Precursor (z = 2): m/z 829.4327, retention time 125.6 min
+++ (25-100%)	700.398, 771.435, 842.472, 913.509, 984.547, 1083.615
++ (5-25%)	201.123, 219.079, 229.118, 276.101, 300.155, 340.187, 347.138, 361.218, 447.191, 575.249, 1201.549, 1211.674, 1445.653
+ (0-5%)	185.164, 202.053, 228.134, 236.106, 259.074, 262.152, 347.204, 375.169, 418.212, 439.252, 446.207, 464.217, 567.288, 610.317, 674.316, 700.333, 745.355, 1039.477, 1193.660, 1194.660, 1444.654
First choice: DLAM(ox)QVAAAAPIEVSR - 99%
PTMs: oxidation on M4
Calculated monoisotopic mass: 1656.8505 Da
Precursor error: +0.2 ppm
Matched intensity: 89%
Bonds covered: 11 of 15
Protein: Elongation factor Ts (tsf, Q8KBK7)
Position in protein: 187-202
Precursor neutral mass: 1656.851 Da
Labelled peaks: y2 (262.152) | y3 (361.218) | y6 (700.398) | y7 (771.435) | y8 (842.472) | y9 (913.509) | y10 (984.547) | y11 (1083.615) | y12 (1211.674) | b2 (229.118) | b3 (300.155) | b4 (447.191) | b5 (575.249) | b6 (674.316) | b7 (745.355) | y12-H2O (1193.660) | b6-CH4SO (610.317) | a2 (201.123) | int(AM(ox)) (219.079) | int(QV) (228.134) | int(M(ox)Q) (276.101) | int(PIE) (340.187) | int(AM(ox)Q) (347.138) | int(M(ox)QV) (375.169) | int(PIEV) (439.252) | int(AM(ox)QV) (446.207) | y12-H2O isotope (1194.660)
Probable co-eluting peptide: IVGWYDNELGYATR/2 at m/z 828.90, with y3 (347.204) | y5 (567.288) | y10 (1201.549) | y12 (1444.654)

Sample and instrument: Organism: Chlorobaculum tepidum TLS. Protease used: trypsin. Note that fragmentation was by HCD.